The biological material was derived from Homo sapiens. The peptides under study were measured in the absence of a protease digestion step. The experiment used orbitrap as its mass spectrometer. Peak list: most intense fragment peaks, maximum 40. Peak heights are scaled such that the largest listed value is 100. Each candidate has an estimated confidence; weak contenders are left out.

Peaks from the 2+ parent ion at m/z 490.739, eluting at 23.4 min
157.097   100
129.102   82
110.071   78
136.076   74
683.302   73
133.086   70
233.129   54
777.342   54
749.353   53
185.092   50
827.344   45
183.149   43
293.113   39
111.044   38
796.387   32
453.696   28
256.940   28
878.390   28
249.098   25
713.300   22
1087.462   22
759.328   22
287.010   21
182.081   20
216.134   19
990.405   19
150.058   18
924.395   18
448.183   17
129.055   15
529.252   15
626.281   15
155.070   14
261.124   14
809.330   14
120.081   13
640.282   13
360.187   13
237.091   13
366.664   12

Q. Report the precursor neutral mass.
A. That works out to 979.463 Da: (m/z − 1.00728) × 2.

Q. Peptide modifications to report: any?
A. No modification to report.

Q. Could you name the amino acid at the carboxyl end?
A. Methionine, i.e. M.

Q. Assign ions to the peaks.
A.
150.06: y1 +M
237.09: y2 +S
626.28: y6
683.30: y7 +G
796.39: y8 +L
185.09: b2 +SP
261.12: y5-18^2+
157.10: a2
360.19: internal GSKS

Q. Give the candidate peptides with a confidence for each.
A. SPLGSKSSSM - 0.99

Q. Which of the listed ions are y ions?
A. y1, y2, y6, y7 and y8.

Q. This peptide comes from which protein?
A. DENN domain-containing protein 4C (DENND4C, Q5VZ89), residues 1244 to 1253.

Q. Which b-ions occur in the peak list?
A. b2.